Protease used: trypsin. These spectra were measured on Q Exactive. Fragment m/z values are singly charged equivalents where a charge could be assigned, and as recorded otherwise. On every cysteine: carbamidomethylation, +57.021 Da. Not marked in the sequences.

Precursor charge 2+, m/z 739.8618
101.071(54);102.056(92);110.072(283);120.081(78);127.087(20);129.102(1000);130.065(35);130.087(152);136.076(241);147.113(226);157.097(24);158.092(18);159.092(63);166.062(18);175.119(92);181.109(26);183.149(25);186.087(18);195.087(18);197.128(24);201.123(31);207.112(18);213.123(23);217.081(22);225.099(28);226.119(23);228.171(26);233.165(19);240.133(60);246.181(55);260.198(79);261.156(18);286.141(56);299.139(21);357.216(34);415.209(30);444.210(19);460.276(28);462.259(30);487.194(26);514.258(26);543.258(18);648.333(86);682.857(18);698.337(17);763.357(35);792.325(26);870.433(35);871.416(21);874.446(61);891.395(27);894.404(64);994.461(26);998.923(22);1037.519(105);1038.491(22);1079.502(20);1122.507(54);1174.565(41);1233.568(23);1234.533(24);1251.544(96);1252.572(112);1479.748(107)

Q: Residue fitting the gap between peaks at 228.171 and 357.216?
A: It works out to 129.045, which fits glutamate (E) (residue mass 129.043).

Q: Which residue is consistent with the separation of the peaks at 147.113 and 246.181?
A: Gap 99.068: valine (V), residue mass 99.068.

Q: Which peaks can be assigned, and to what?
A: 147.113 -> y1, 246.181 -> y2, 462.259 -> y4, 648.333 -> y5, 763.357 -> y6, 894.404 -> y7, 1122.507 -> y9, 1251.544 -> y10, 228.171 -> b2, 357.216 -> b3, 1233.568 -> b10, 129.102 -> y1-H2O, 130.087 -> y1-NH3, 1234.533 -> y10-NH3, 102.056 -> immonium E, 159.092 -> immonium W

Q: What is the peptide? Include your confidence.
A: {"VKEEVMDWSEVK": 0.99}

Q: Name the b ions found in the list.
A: b2, b3 and b10.

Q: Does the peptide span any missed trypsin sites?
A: The missed-cleavage count is 1, with no cut after K2.

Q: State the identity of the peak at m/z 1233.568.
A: m/z 1233.568: b10, the first 10 residues (VKEEVMDWSE), charge 1+.

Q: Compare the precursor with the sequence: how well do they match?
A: By calculation the m/z is 739.8634, which means an error of -2.2 ppm.